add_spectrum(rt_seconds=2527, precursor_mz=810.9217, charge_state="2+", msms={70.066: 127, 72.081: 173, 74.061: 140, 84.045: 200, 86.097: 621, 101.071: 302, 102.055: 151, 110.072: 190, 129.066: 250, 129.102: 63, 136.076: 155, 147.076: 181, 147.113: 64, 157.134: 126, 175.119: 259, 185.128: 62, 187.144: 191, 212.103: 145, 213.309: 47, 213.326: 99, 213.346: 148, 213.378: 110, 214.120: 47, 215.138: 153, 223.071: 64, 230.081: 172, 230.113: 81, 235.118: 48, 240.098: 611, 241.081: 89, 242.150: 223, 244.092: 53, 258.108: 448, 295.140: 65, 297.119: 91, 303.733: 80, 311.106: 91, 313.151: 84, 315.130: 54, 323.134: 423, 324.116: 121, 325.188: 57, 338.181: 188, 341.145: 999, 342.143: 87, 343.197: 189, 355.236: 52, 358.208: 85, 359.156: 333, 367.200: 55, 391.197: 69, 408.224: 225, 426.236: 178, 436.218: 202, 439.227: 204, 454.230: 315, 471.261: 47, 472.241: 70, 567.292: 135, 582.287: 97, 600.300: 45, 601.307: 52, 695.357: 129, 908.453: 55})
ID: EQTLQLVNQQTYR (99%)
PTMs: none
Elemental formula: C69H113N21O24
Mass error: +1.3 ppm
Intensity explained: 63%
Backbone bonds with an ion: 10 of 12
Measured neutral mass: 1619.829 Da
Fragment annotation:
m/z 72.08: V immonium
m/z 74.06: T immonium
m/z 84.05: E-18 immonium
m/z 86.10: L/I immonium
m/z 101.07: Q immonium
m/z 102.06: a1
m/z 136.08: Y immonium
m/z 175.12: y1
m/z 187.14: TL-28 internal
m/z 214.12: VN internal
m/z 215.14: TL internal
m/z 230.11: a2
m/z 240.10: b2-18
m/z 241.08: b2-17
m/z 242.15: LQ internal
m/z 258.11: b2
m/z 325.19: QTL-18 internal
m/z 338.18: y2
m/z 341.15: b3-18
m/z 343.20: QTL internal
m/z 355.24: LQL internal
m/z 359.16: b3
m/z 439.23: y3
m/z 454.23: b4-18
m/z 472.24: b4
m/z 567.29: y4
m/z 582.29: b5-18
m/z 600.30: b5
m/z 695.36: y5
m/z 908.45: y7

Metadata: Species of origin: Fructobacillus tropaeoli. Conditions of this sample: strain: CRL 2034; material: cell-free extract; medium: MRSf; time: 24 h growth; extract: size-exclusion chromatography selenium peak fraction, trypsin digest. enzyme=trypsin. The fragmentation method was HCD, and the measurements were made on Q Exactive HF.